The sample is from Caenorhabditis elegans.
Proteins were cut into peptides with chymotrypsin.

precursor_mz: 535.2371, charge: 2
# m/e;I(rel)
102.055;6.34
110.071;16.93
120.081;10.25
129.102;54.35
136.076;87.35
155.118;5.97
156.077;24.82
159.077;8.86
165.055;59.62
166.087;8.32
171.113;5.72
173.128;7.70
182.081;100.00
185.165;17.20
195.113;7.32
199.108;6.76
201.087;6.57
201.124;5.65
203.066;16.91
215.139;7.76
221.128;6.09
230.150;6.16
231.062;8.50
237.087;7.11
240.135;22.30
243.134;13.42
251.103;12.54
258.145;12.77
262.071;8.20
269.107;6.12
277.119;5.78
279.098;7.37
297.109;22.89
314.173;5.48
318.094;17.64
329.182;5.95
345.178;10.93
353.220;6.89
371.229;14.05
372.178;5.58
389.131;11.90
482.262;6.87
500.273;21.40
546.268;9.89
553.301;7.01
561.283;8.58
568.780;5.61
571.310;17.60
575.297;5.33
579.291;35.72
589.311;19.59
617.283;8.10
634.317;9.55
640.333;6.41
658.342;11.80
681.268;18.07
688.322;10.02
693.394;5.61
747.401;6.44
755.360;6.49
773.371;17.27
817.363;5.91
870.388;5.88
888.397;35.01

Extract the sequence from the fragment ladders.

The neutral mass of the precursor (m/z 535.2371, 2+) is 1068.460 Da.

b series, N-terminal residue first, counted from a proton (1.007):
b2 258.145: +257.138 = a gap that fits E + K, or R + T (order open)
b3 371.229: +113.084 = L/I
b4 500.273: +129.044 = E
b5 571.310: +71.037 = A
b6 658.342: +87.032 = S
b7 773.371: +115.029 = D
b8 888.397: +115.026 = D
The whole peptide (MH+ - H2O) lies 163.06 above the last b ion, matching Y

Combined: [257.138]LEASDDY. These steps give only the mass of each gap. Any L could be I.

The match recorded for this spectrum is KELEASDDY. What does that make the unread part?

The gap of 257.138 is KE, calculated 257.138.
The whole peptide comes to 1068.461 Da, against 1068.460 measured.

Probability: 99%
Ions assigned: 102.055 [Imm-E] | 136.076 [Imm-Y] | 159.077 [int. AS] | 182.081 [y1] | 201.087 [int. EA] | 203.066 [int. SD] | 215.139 [int. EL-CO] | 230.150 [a2] | 231.062 [int. DD] | 240.135 [b2-H2O] | 243.134 [int. EL] | 258.145 [b2] | 279.098 [y2-H2O] | 297.109 [y2] | 314.173 [int. LEA] | 318.094 [int. SDD] | 353.220 [b3-H2O] | 371.229 [b3] | 372.178 [int. ELE] | 389.131 [int. ASDD] | 482.262 [b4-H2O] | 500.273 [b4] | 553.301 [b5-H2O] | 571.310 [b5] | 640.333 [b6-H2O] | 658.342 [b6] | 755.360 [b7-H2O] | 773.371 [b7] | 870.388 [b8-H2O] | 888.397 [b8]